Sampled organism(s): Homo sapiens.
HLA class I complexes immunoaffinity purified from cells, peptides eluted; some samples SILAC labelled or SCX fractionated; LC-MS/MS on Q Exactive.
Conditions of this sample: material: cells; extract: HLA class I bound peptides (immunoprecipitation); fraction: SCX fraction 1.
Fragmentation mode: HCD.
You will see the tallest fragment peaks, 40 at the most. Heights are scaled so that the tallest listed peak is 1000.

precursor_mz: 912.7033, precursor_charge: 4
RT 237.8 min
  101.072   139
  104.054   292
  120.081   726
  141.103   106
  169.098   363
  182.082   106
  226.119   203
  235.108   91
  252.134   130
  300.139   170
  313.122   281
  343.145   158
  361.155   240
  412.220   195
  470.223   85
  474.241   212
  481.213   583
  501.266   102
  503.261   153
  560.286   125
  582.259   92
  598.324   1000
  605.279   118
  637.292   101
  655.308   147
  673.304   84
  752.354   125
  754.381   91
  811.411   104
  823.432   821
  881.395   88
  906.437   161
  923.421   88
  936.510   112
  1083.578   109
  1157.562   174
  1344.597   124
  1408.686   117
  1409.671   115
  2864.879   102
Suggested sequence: TGDAGPVGPPGPPGPPGPPGPPSAGFDFSFLPQPPQEK (0.90)
PTMs: none
Formula: C169H243N41O50
Calculated monoisotopic mass: 3646.7732 Da
Precursor error: +3.0 ppm
Share of listed intensity explained: 62%
Backbone bonds with an ion: 10 of 37
Protein match: Collagen alpha-1(I) chain (COL1A1, P02452)
Protein's organism: Homo sapiens
Observed mass: 3646.784 Da
Stretches of unproven order: T1-G8, P10-G11, P12-G14, P15-G17, P18-S29, P32-Q33, P35-K38
Fragment annotation: imm Q at 101.072, imm F at 120.081, int(PQ) at 226.119, int(FS) at 235.108, int(GPP) at 252.134, y7++ at 412.220, b6-H2O+ at 481.213, y4+ at 501.266, int(PPGPPG) at 503.261, y5+ at 598.324, b8-H2O+ at 637.292, b8+ at 655.308, b9+ at 752.354, y7+ at 823.432, b11+ at 906.437, y8+ at 936.510, y9+ at 1083.578, b14+ at 1157.562, b17+ at 1408.686